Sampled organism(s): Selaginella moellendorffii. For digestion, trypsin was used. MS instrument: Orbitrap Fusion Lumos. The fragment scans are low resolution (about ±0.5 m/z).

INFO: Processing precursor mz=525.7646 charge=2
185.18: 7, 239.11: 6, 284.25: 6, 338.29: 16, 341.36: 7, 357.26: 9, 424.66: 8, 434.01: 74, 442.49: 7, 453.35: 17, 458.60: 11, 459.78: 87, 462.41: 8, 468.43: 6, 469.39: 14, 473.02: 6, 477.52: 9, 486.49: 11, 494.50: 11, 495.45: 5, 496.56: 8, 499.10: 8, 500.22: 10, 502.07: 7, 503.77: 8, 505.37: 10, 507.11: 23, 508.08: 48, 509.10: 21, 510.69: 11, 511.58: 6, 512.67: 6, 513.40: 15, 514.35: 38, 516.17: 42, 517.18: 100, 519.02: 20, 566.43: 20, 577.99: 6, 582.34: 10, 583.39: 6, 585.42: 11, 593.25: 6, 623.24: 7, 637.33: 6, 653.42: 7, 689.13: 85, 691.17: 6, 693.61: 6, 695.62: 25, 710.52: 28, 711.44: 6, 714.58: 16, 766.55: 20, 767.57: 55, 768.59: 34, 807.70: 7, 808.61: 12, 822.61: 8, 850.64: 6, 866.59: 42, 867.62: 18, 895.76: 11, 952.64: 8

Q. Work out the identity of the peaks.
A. 338.29 y2, 582.34 y4, 653.42 y5, 710.52 y6, 767.57 y7, 866.59 y8, 434.01 y8 2+, 185.18 b2, 284.25 b3, 341.36 b4, 469.39 b6, 566.43 b7-H2O, 517.18 prec-H2O 2+, 711.44 y6 13C, 768.59 y7 13C, 867.62 y8 13C

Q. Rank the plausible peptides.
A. LAVGGADEYR 99%